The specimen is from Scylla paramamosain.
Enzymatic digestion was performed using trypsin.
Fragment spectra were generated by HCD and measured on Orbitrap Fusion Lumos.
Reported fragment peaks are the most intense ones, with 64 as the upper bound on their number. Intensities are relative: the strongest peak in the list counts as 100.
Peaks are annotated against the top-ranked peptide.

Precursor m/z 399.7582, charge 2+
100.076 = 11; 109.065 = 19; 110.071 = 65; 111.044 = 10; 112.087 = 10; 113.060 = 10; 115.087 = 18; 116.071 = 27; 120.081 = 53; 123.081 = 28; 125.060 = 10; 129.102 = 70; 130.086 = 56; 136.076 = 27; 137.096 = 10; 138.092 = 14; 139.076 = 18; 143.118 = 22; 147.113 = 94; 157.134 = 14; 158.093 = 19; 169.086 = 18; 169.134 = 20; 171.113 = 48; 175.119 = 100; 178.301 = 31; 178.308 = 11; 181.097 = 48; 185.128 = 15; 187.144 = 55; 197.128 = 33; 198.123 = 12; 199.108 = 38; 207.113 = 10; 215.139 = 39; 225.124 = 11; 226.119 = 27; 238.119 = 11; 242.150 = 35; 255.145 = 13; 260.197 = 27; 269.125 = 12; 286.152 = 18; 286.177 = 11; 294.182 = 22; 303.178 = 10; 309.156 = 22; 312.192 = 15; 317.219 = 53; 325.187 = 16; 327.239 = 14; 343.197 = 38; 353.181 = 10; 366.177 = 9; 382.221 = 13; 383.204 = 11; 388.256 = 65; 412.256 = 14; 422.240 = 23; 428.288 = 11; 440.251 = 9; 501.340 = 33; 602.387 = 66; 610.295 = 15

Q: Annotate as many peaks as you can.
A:
  147.113 y1+ +K
  260.197 y2+ +I
  317.219 y3+ +G
  388.256 y4+ +A
  501.340 y5+ +L
  602.387 y6+ +T
  197.128 b2+ +VP
  129.102 y1-H2O+
  130.086 y1-NH3+
  169.134 a2+
  242.150 internal LAG
  286.177 internal TLA
  294.182 internal PTL-H2O
  312.192 internal PTL
  343.197 internal TLAG
  440.251 internal PTLAG

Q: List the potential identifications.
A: {"VPTLAGIK": 0.99}

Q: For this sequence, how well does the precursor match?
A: The deviation from the calculated m/z of 399.7578 is +0.9 ppm.

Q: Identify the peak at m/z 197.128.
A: The peak at m/z 197.128 belongs to b2+, i.e. the first 2 residues (VP), charge 1+.

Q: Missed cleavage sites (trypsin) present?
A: Missed sites: 0.